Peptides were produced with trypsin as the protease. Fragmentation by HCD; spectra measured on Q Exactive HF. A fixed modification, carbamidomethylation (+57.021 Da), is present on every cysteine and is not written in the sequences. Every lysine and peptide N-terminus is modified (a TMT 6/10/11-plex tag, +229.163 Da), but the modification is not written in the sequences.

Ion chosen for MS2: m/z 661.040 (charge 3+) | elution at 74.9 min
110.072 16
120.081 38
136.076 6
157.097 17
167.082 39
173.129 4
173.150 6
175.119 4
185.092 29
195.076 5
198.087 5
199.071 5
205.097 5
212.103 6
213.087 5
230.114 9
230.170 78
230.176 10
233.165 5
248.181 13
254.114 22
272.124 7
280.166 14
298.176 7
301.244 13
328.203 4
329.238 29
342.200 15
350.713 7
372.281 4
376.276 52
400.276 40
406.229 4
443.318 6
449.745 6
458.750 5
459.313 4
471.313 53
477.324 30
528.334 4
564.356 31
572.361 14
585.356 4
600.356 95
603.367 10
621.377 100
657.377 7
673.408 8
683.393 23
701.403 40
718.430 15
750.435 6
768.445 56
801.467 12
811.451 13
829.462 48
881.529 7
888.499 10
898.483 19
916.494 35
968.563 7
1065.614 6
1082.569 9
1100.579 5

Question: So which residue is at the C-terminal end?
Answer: K (lysine).

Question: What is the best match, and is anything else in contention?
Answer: VAAETQSPSLFGSTK [99%]

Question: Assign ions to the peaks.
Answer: 376.28 -> y1 +K; 477.32 -> y2 +T; 564.36 -> y3 +S; 621.38 -> y4 +G; 768.45 -> y5 +F; 881.53 -> y6 +L; 968.56 -> y7 +S; 1065.61 -> y8 +P; 329.24 -> b1 +V; 400.28 -> b2 +A; 471.31 -> b3 +A; 600.36 -> b4 +E; 701.40 -> b5 +T; 829.46 -> b6 +Q; 916.49 -> b7 +S; 1100.58 -> b9 +PS; 459.31 -> y2-H2O; 603.37 -> y4-H2O; 750.44 -> y5-H2O; 683.39 -> b5-H2O; 811.45 -> b6-H2O; 898.48 -> b7-H2O; 1082.57 -> b9-H2O; 301.24 -> a1; 372.28 -> a2; 443.32 -> a3; 572.36 -> a4; 673.41 -> a5; 801.47 -> a6; 888.50 -> a7; 157.10 -> int. SP-CO; 167.08 -> int. SP-H2O; 185.09 -> int. SP; 205.10 -> int. FG; 212.10 -> int. TQ-H2O; 230.11 -> int. TQ; 254.11 -> int. AAE-H2O; 272.12 -> int. AAE; 280.17 -> int. PSL-H2O; 298.18 -> int. PSL; 120.08 -> immonium F; 230.17 -> whole tag

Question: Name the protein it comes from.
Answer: Nuclear pore complex protein Nup50 (NUP50, Q9UKX7), residues 215 to 229.